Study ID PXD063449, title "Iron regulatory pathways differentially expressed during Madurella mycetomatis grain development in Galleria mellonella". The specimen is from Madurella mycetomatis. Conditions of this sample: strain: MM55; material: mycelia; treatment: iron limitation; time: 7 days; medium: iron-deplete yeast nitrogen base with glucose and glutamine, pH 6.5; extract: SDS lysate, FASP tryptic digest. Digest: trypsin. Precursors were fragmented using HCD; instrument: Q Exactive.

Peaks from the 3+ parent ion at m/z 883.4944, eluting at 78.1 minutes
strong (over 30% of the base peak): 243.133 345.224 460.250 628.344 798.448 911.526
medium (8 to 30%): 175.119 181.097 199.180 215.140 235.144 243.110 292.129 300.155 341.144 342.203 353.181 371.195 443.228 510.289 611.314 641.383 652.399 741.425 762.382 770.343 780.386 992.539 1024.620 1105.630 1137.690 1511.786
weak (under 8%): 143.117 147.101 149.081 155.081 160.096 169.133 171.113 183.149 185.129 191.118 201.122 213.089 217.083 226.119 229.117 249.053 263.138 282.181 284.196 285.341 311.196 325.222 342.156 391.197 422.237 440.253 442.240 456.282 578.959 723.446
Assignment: IEVYQPQDPVKDVIIIGLPAN(+0.98)GIR
Confidence: 0.90
Calculated mass: 2647.4585 Da; Intensity explained: 74%; Bonds covered: 11 of 23; Source protein: Uncharacterized protein (MMYC01_200343, A0A175WJU3); Taxon: Madurella mycetomatis
Fragment matches: 143.117 = IG-CO internal, 171.113 = IG internal, 175.119 = y(1), 201.122 = EV-CO internal, 213.089 = DP internal, 215.140 = a(2), 226.119 = QP internal, 229.117 = EV internal, 235.144 = VY-CO internal, 243.133 = b(2), 263.138 = VY internal, 282.181 = LPA internal, 284.196 = IIG internal, 292.129 = YQ internal, 325.222 = PVK internal, 341.144 = PQD internal, 342.203 = b(3), 345.224 = y(3), 391.197 = VYQ internal, 440.253 = DPVK internal, 442.240 = y(4)-H2O, 443.228 = y(4)-NH3, 456.282 = KDVI internal, 460.250 = y(4), 611.314 = y(6)-NH3, 628.344 = y(6), 652.399 = PVKDVI internal, 741.425 = y(7), 798.448 = y(8), 911.526 = y(9), 1024.620 = y(10), 1137.690 = y(11), 1511.786 = b(13)